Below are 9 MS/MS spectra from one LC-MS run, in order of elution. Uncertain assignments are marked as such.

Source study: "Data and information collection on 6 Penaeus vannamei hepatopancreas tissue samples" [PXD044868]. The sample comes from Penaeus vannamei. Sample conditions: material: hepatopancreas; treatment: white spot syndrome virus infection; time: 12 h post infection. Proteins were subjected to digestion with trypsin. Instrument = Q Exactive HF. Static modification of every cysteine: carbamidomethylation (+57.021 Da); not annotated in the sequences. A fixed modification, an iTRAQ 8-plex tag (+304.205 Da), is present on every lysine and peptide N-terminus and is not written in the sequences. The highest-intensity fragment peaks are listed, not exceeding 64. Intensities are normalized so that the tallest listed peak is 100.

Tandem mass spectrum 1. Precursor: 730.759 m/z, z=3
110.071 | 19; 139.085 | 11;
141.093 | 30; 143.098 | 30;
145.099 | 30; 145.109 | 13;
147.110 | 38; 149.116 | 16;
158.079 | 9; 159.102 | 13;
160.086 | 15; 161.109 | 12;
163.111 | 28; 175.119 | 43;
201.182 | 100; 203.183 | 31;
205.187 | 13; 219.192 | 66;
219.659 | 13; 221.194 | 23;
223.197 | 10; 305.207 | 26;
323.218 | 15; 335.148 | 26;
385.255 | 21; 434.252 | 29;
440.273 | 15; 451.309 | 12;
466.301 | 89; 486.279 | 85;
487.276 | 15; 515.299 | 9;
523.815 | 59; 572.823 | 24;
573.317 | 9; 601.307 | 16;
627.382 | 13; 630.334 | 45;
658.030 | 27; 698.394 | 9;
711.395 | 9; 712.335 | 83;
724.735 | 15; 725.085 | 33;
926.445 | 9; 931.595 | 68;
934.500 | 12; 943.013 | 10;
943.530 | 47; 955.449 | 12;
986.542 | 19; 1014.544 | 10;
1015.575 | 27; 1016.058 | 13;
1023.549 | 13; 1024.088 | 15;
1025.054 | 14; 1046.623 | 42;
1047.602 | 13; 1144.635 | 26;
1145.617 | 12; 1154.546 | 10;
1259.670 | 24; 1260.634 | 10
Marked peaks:
| m/z | ion |
|---|---|
| 175.119 | y1 |
| 385.255 | y3 |
| 434.252 | b1 |
| 466.301 | y5 2+ |
| 515.299 | y6-NH3 2+ |
| 523.815 | y6 2+ |
| 572.823 | b4 2+ |
| 630.334 | b5 2+ |
| 711.395 | int(YKD) |
| 725.085 | p-NH3 3+ |
| 931.595 | y5 |
| 943.530 | b8-NH3 2+ |
| 1046.623 | y6 |
| 1144.635 | b4 |
| 1259.670 | b5 |
Proposed sequence: EYKDN[Deamidated]NKPLR, secure
Species: Penaeus vannamei

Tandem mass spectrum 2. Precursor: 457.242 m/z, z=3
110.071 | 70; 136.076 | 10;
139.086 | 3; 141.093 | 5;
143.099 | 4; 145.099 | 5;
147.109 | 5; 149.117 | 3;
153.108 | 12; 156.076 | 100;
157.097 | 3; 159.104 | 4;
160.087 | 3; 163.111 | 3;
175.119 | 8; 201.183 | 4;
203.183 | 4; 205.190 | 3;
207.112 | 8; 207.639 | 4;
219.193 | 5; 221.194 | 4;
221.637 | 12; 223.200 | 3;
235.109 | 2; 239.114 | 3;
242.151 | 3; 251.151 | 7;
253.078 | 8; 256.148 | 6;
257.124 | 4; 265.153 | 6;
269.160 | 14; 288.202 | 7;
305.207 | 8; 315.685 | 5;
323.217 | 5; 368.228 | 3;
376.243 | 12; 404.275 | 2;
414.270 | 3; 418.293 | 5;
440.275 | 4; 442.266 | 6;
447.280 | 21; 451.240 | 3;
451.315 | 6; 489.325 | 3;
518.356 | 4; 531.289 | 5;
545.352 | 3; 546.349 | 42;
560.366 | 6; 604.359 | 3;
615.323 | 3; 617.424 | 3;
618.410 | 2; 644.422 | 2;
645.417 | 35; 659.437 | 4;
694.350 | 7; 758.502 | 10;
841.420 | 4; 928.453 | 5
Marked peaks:
| m/z | ion |
|---|---|
| 110.071 | imm(H) |
| 136.076 | imm(Y) |
| 175.119 | y1 |
| 221.637 | b1 2+ |
| 256.148 | b2-H2O 2+ |
| 265.153 | b2 2+ |
| 288.202 | y2 |
| 414.270 | a1 |
| 442.266 | b1 |
| 451.240 | p-H2O 3+ |
| 531.289 | y4 |
| 694.350 | y5 |
| 841.420 | y6 |
| 928.453 | y7 |
Proposed sequence: HSFYNELR, favoured

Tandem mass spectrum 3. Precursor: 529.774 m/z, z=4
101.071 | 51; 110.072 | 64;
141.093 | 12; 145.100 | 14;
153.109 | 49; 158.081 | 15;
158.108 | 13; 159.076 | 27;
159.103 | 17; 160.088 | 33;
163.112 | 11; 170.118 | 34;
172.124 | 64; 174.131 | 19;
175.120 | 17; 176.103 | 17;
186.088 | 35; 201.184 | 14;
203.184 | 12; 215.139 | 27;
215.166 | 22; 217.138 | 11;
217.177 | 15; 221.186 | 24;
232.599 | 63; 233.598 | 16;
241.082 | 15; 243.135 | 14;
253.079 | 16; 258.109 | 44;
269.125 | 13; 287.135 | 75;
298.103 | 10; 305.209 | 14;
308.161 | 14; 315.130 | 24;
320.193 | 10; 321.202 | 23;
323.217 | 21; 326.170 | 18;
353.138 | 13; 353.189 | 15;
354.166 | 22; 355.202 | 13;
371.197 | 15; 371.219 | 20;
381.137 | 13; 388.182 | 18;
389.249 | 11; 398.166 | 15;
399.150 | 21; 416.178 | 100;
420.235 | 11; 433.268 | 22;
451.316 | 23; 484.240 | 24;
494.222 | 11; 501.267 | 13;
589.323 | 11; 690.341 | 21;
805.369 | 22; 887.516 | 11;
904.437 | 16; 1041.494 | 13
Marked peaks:
| m/z | ion |
|---|---|
| 101.071 | imm(Q) |
| 110.072 | imm(H) |
| 175.120 | y1 |
| 308.161 | y5-H2O 2+ |
| 389.249 | y3 |
| 433.268 | b1 |
| 589.323 | b3-H2O |
| 690.341 | y6 |
| 805.369 | y7 |
| 904.437 | y8 |
| 1041.494 | y9 |
Proposed sequence: QSSLAFHHVN[Deamidated]GEDLTR, probable
Species: Penaeus vannamei

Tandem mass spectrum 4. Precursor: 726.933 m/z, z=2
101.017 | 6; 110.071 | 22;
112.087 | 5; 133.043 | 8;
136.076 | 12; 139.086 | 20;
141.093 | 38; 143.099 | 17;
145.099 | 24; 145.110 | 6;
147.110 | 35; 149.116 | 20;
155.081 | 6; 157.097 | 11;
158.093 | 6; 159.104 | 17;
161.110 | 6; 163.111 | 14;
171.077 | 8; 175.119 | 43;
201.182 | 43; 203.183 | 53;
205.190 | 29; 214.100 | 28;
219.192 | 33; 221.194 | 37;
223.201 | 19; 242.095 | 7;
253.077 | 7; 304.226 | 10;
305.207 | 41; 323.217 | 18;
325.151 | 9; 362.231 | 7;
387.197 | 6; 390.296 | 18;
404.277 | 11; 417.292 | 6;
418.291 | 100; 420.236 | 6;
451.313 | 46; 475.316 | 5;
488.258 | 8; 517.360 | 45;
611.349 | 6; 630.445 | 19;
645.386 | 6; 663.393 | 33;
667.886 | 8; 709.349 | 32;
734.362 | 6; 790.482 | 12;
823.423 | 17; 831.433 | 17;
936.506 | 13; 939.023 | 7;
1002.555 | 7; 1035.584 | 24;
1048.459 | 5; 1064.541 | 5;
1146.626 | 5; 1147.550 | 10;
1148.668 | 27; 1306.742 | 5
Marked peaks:
| m/z | ion |
|---|---|
| 133.043 | imm(C(cam)) |
| 390.296 | a1 |
| 418.291 | b1 |
| 451.313 | y1 |
| 517.360 | b2 |
| 630.445 | b3 |
| 645.386 | y3-H2O |
| 663.393 | y3 |
| 790.482 | b4 |
| 823.423 | y4 |
| 936.506 | y5 |
| 1002.555 | b6 |
| 1035.584 | y6 |
Proposed sequence: IVICPDK, secure
Species: Penaeus vannamei | Peptide ends: one end was not made by the enzyme

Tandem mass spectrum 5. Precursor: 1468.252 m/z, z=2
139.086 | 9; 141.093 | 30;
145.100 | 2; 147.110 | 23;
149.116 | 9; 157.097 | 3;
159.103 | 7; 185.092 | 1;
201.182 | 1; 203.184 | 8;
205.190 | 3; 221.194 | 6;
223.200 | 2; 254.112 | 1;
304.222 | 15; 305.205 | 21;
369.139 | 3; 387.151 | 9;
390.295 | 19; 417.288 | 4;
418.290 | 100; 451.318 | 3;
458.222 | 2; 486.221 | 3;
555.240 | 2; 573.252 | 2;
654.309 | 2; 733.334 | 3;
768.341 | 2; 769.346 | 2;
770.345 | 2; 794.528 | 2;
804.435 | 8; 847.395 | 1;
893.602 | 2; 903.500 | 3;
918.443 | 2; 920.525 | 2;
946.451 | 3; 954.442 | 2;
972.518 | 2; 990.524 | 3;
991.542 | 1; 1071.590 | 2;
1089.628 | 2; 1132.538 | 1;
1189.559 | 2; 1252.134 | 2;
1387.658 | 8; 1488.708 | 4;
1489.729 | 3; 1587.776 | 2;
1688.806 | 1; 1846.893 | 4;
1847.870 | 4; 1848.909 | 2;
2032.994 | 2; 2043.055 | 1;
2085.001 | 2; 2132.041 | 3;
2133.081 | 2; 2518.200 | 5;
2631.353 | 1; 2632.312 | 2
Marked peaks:
| m/z | ion |
|---|---|
| 157.097 | int(VG) |
| 185.092 | int(PS) |
| 387.151 | int(PSSD) |
| 390.295 | a1 |
| 418.290 | b1 |
| 486.221 | int(PSSDV) |
| 573.252 | int(PSSDVS) |
| 733.334 | y8 |
| 804.435 | b5 |
| 903.500 | b6 |
| 946.451 | y10 |
| 972.518 | b7-H2O |
| 1071.590 | b8-H2O |
| 1132.538 | y11 |
| 1189.559 | y12 |
| 1387.658 | y14 |
| 1488.708 | y15 |
| 1587.776 | y16 |
| 1688.806 | y17 |
| 1846.893 | y19 |
| 2032.994 | y21 |
| 2132.041 | y22 |
| 2518.200 | y26 |
Proposed sequence: LPSSDVSVGTTVTPTGWGRPSDSASGI, secure
Peptide ends: one end was not made by the enzyme

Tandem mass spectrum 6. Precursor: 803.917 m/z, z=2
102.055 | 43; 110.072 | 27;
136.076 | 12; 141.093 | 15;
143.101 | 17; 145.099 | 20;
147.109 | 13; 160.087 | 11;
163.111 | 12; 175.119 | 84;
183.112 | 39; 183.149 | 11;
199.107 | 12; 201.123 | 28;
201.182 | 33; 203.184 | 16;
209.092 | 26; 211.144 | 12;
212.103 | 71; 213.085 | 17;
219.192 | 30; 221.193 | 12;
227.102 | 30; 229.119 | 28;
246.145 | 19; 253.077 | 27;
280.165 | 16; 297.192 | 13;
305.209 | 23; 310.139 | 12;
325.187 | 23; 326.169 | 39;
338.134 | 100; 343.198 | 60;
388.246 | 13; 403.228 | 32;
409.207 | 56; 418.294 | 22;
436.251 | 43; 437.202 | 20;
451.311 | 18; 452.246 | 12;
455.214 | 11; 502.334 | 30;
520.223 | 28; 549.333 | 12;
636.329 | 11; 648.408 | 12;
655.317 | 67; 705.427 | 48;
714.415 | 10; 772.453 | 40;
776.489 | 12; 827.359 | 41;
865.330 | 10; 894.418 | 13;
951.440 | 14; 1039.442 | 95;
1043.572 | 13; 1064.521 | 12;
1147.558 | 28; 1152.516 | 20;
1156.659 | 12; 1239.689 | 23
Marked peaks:
| m/z | ion |
|---|---|
| 102.055 | imm(E) |
| 229.119 | y2-NH3 |
| 246.145 | y2 |
| 325.187 | y3-H2O |
| 326.169 | y3-NH3 |
| 343.198 | y3 |
| 436.251 | b1 |
| 636.329 | b3 |
| 894.418 | b5 |
| 951.440 | b6 |
| 1064.521 | b7 |
| 1147.558 | b8-H2O |
Proposed sequence: MAEEEGLTVPNL, secure
Species: Penaeus vannamei | Peptide ends: one end was not made by the enzyme

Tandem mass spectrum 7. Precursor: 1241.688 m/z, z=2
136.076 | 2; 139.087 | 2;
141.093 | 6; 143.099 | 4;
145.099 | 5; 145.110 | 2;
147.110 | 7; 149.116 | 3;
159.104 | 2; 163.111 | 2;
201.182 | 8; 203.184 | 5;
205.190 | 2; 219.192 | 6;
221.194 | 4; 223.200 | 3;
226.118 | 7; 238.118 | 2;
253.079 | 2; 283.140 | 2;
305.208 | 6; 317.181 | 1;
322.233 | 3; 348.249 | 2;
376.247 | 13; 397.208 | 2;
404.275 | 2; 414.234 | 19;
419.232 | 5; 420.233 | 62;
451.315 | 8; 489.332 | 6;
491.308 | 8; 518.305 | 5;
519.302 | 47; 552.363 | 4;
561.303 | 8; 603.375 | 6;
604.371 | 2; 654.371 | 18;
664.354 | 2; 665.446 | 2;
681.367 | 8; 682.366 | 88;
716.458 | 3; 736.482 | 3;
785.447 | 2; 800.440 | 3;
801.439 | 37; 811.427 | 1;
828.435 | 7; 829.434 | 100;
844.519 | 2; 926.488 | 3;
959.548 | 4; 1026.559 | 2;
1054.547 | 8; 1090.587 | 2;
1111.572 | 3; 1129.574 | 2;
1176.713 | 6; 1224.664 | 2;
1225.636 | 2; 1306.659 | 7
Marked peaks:
| m/z | ion |
|---|---|
| 348.249 | a1 |
| 376.247 | b1 |
| 451.315 | y1 |
| 489.332 | b2 |
| 552.363 | y2 |
| 603.375 | b3 |
| 665.446 | y3 |
| 716.458 | b4 |
| 736.482 | y4 |
| 811.427 | y12-NH3 2+ |
| 844.519 | b5 |
| 959.548 | b6 |
| 1090.587 | b7 |
| 1176.713 | y8 |
| 1306.659 | b9 |
Proposed sequence: AINLQDMTDPETIALTK, probable
Species: Penaeus vannamei | Peptide ends: one end was not made by the enzyme

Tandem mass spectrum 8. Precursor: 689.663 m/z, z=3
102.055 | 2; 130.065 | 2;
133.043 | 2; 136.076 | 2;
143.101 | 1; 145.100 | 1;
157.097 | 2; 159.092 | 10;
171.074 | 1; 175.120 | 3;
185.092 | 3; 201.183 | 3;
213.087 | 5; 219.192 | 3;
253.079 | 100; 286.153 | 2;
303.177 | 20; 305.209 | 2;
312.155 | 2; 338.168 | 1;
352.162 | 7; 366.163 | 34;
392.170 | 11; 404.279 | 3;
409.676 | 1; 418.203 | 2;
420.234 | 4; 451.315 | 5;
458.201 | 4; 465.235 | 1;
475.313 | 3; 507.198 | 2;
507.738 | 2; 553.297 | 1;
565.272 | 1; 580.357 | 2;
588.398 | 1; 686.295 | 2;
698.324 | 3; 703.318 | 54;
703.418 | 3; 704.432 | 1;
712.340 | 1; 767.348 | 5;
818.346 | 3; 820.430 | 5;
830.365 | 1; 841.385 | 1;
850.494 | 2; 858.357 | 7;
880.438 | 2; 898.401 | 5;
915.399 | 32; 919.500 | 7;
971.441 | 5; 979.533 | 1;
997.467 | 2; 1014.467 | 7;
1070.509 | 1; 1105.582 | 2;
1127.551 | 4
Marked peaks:
| m/z | ion |
|---|---|
| 102.055 | imm(E) |
| 133.043 | imm(C(cam)) |
| 136.076 | imm(Y) |
| 175.120 | y1 |
| 286.153 | y2-NH3 |
| 303.177 | y2 |
| 305.209 | intact tag |
| 418.203 | y3 |
| 420.234 | b1 |
| 565.272 | y4 |
| 698.324 | b3 |
| 712.340 | y5 |
| 830.365 | a4 |
| 841.385 | y6 |
| 858.357 | b4 |
| 898.401 | y7 |
| 971.441 | b5 |
| 997.467 | y8 |
| 1070.509 | b6 |
Proposed sequence: DYDCIVVGEFFN[Deamidated]QR, probable
Species: Penaeus vannamei

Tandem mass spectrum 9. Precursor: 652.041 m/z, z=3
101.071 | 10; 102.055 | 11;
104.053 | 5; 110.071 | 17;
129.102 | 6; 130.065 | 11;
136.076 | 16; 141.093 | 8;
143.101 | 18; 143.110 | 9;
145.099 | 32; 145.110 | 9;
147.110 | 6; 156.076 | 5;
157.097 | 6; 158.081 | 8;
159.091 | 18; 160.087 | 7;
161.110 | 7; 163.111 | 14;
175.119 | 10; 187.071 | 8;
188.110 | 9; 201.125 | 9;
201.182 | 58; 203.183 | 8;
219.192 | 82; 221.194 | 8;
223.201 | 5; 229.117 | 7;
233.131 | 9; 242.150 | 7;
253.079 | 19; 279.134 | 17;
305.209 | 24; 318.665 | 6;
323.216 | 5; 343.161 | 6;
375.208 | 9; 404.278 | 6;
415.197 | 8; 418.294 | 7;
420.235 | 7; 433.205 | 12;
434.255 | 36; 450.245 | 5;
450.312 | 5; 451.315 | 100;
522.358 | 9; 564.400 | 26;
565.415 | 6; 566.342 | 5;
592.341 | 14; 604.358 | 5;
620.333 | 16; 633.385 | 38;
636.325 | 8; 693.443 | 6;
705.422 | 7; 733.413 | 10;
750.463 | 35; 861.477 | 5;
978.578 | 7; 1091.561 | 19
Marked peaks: nothing assigned
Proposed sequence: unassigned